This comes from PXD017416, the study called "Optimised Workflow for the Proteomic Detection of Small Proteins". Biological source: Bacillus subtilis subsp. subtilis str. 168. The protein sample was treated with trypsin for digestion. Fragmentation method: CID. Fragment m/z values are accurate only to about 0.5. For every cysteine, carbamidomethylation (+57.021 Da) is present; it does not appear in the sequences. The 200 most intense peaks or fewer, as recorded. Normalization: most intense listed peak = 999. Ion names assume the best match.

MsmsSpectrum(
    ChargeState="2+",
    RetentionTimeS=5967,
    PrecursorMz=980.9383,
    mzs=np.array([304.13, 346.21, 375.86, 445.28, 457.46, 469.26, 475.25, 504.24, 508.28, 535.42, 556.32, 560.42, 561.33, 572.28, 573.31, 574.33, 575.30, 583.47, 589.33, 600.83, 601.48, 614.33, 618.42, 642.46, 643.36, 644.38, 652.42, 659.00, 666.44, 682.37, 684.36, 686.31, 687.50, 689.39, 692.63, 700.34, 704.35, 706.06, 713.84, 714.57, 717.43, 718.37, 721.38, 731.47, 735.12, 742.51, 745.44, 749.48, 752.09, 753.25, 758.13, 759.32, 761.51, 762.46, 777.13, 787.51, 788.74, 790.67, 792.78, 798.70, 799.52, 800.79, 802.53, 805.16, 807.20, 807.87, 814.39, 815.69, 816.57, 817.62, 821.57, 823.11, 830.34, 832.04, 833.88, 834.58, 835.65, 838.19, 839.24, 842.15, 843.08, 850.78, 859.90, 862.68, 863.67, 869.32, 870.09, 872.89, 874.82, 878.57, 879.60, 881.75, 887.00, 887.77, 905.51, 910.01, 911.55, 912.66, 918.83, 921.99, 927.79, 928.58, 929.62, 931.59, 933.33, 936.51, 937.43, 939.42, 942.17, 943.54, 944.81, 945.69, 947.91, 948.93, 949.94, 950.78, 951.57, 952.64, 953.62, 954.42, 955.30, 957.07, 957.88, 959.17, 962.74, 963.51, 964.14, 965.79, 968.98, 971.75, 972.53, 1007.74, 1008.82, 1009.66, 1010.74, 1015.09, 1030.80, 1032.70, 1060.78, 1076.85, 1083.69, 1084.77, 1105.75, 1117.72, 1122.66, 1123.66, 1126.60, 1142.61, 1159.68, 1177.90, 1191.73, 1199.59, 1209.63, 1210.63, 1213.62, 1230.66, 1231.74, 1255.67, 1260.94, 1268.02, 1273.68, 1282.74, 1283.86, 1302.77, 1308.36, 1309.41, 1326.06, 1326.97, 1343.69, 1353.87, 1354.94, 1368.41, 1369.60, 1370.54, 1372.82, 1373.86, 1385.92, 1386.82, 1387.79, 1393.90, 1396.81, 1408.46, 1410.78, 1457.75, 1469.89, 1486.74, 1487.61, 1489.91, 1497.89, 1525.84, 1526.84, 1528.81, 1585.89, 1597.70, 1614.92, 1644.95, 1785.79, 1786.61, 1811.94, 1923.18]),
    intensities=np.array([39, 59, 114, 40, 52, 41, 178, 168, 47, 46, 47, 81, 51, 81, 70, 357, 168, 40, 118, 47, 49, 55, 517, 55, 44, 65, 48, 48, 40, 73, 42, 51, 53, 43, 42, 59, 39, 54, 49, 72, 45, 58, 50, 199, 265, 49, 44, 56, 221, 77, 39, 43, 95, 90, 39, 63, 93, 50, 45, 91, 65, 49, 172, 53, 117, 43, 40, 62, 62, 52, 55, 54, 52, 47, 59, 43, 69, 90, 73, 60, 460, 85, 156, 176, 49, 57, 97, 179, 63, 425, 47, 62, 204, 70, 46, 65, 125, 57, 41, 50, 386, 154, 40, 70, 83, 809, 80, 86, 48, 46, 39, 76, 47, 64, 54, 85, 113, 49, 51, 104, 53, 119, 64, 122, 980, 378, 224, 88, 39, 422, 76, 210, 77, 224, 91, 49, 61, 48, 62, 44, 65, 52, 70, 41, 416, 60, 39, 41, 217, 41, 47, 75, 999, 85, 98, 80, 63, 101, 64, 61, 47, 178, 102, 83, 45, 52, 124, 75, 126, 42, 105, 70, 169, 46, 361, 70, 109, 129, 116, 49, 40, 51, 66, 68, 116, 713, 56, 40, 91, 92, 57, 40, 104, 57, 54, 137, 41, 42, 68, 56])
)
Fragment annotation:
618.42,y5
731.47,y6 +I
878.57,y7 +F
1122.66,y9 +DE
1209.63,y10 +S
1372.82,y11 +Y
1486.74,y12 +N
1585.89,y13 +V
475.25,b4
589.33,b5 +N
954.42,b8 +YSD
1230.66,b10 +EF
1343.69,b11 +I
1457.75,b12 +N
1191.73,y10-H2O
572.28,b5-NH3
936.51,b8-H2O
1213.62,b10-NH3
504.24,y4 or y8++
971.75,p-H2O++
879.60,y7 M+1
955.30,b8 M+1
1123.66,y9 M+1
1210.63,y10 M+1
1231.74,b10 M+1
1373.86,y11 M+1
1487.61,y12 M+1
Sequences that fit:
#1 CTNVNYSDEFINSLER: near certain
Mods: only the fixed ones; Elemental formula: C82H125N23O31S; Calculated monoisotopic mass: 1959.8633 Da; Matched intensity: 30%; Protein: Type II methyltransferase M2.BsuMI (ydiP, O34680); Organism: Bacillus subtilis; Observed mass: 1959.862 Da; Order not fixed by the main ion series: C1-N3, S13-R16